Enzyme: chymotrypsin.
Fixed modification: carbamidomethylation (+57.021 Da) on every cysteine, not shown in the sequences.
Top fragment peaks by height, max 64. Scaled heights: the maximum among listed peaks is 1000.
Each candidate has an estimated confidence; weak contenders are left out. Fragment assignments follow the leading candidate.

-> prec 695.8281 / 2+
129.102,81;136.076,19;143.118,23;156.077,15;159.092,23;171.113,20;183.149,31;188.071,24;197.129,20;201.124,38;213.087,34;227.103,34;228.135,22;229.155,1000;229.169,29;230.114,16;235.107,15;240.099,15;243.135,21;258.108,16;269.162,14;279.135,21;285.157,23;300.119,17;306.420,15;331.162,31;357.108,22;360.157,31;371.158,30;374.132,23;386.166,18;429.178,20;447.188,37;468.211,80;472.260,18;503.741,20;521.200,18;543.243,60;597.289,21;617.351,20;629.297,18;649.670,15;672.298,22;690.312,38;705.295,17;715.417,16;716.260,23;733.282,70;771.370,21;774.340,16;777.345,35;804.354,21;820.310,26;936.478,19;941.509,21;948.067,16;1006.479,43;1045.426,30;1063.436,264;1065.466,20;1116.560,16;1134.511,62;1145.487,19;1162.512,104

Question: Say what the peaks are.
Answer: 229.155 y2, 331.162 b3, 543.243 b5, 690.312 b6, 777.345 b7, 1063.436 b10, 1162.512 b11, 597.289 y6-NH3, 227.103 b2-NH3, 672.298 b6-H2O, 1045.426 b10-H2O, 1145.487 b11-NH3, 1134.511 a11, 197.129 int VP, 213.087 int PD, 235.107 int FS, 300.119 int DSP, 360.157 int PDF, 374.132 int SGND, 386.166 int GNDV, 447.188 int SPDF

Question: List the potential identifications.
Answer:
* KDSPDFSGNDVPL: near certain, 99%

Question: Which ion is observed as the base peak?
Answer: m/z 229.155 is identified as y2, representing the last 2 residues (PL), charge 1+.